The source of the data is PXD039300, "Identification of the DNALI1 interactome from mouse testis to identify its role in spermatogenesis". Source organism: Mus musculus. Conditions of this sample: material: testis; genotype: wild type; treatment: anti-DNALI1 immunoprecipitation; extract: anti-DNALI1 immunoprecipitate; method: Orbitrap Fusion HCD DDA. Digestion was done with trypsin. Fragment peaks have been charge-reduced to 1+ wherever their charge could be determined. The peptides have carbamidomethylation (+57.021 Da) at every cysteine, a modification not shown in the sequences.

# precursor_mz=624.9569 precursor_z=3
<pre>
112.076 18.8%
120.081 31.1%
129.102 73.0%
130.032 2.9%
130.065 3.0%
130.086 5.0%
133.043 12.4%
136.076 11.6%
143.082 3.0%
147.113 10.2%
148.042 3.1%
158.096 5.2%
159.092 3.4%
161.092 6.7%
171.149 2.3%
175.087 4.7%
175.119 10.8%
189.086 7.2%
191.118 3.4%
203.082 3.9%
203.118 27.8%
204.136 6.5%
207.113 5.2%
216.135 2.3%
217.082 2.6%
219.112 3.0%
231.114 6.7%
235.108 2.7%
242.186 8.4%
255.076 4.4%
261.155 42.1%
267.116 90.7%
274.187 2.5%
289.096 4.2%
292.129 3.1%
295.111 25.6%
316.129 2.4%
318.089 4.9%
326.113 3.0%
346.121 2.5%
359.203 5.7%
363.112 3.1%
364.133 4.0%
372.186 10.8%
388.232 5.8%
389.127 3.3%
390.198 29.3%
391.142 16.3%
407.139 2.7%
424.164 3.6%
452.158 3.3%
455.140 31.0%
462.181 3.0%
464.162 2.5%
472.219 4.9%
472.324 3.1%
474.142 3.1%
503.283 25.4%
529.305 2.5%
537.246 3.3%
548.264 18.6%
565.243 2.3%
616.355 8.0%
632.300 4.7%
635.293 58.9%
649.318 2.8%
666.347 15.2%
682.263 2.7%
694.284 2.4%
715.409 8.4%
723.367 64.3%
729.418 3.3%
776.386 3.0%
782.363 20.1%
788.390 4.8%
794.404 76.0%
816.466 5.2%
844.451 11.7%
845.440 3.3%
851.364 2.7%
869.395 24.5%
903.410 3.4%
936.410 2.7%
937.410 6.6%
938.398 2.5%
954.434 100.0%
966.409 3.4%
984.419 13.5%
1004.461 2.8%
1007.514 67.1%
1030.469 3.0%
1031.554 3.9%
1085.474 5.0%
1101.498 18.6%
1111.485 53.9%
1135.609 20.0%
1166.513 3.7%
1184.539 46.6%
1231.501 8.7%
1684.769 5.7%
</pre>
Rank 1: TSKWEK(+27.99)TDSFSCNVR [high, 90%]
Elemental formula: C79H121N23O28S
Calculated monoisotopic mass: 1871.8472 Da
Mass error: +0.9 ppm
Matched intensity: 18%
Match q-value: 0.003
Observed mass: 1871.849 Da
Residues whose order the peaks leave open: T1-S2, W4-E5
Peak annotations:
| m/z | ion |
|---|---|
| 175.119 | y_1 |
| 274.187 | y_2 |
| 388.232 | y_3 |
| 548.264 | y_4 |
| 635.293 | y_5 |
| 782.363 | y_6 |
| 869.395 | y_7 |
| 984.419 | y_8 |
| 1085.474 | y_9 |
| 1684.769 | y_13 |
| 189.086 | b_2 |
| 159.092 | b_3 2+ |
| 632.300 | b_5 |
| 788.390 | b_6 |
| 1004.461 | b_8 |
| 966.409 | y_8-H2O |
| 537.246 | b_9-H2O 2+ |
| 161.092 | a_2 |
| 120.081 | imm(F) |
| 133.043 | imm(C(cam)) |